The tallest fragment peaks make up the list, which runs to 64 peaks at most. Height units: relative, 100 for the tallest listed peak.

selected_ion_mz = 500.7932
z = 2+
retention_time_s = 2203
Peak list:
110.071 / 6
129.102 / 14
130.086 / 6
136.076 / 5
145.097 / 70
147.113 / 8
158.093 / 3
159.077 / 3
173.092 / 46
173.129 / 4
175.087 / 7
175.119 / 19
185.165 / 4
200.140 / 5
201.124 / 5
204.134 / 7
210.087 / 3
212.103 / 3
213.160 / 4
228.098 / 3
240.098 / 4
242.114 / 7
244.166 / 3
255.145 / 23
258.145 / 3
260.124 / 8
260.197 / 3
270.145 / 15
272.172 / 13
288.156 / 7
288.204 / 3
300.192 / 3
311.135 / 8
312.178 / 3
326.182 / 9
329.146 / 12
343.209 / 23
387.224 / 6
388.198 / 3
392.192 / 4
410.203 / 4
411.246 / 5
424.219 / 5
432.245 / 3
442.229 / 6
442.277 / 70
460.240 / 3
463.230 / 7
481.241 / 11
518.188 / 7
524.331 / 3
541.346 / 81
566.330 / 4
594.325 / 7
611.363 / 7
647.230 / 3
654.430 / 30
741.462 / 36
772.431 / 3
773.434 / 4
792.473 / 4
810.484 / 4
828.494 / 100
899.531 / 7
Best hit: TASSLVVAPR [high, 99%]
Modified residues: none | Monoisotopic mass: 999.5713 Da | Bond coverage: 9 of 9 | Protein match: Syncollin (SYCN, Q0VAF6) | Position in protein: 76-85 | Measured neutral mass: 999.572 Da
Peak identities: 175.12 y1, 272.17 y2, 343.21 y3, 442.28 y4, 541.35 y5, 654.43 y6, 741.46 y7, 828.49 y8, 899.53 y9, 173.09 b2, 260.12 b3, 460.24 b5, 158.09 y1-NH3, 255.15 y2-NH3, 326.18 y3-NH3, 810.48 y8-H2O, 242.11 b3-H2O, 329.15 b4-H2O, 442.23 b5-H2O, 145.10 a2, 432.25 a5, 159.08 internal AS, 173.13 internal SL-CO, 185.17 internal LV-CO, 201.12 internal SL, 213.16 internal LV, 270.15 internal SSL-H2O, 288.16 internal SSL, 300.19 internal SLV, 387.22 internal SSLV

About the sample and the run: Source organism: Homo sapiens. Sample details: clinical group: histologically normal; time: adult; material: pancreas; extract: SDS-PAGE gel protein fractionation; method: gel fractionation, LTQ Orbitrap Elite; fraction: 22. For these spectra the fragmentation method was HCD.